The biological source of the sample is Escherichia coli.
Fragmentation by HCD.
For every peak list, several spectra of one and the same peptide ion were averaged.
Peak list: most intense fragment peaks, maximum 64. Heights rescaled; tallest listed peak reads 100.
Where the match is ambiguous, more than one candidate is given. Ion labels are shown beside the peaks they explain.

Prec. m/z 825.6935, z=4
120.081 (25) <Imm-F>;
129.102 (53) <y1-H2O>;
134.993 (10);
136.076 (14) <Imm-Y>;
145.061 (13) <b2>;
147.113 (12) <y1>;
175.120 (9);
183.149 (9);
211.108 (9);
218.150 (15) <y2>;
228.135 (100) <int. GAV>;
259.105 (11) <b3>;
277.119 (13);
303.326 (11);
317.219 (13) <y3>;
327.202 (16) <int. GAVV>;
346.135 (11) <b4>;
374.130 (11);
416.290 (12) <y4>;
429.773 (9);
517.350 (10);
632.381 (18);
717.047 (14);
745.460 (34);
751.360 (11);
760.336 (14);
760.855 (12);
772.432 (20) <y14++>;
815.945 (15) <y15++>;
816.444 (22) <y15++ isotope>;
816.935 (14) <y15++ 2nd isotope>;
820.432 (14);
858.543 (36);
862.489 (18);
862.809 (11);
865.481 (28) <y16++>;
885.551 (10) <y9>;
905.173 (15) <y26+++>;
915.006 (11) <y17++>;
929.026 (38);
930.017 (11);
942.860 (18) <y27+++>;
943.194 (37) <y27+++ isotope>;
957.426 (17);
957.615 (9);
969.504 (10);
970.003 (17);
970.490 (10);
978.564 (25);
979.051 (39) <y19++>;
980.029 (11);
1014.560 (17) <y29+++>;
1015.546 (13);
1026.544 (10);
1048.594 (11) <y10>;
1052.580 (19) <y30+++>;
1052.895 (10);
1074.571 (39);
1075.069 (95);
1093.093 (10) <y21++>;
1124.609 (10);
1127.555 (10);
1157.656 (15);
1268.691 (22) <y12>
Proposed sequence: GSNSQLETAVKDLGAVVSFKGYYGDLAIVVAK
Assignment confidence: 99%
Alternatives: none close
Modifications: none
Formula: C149H239N37O47
Monoisotopic mass: 3298.7449 Da
Matched intensity: 49%
Bonds covered: 18 of 31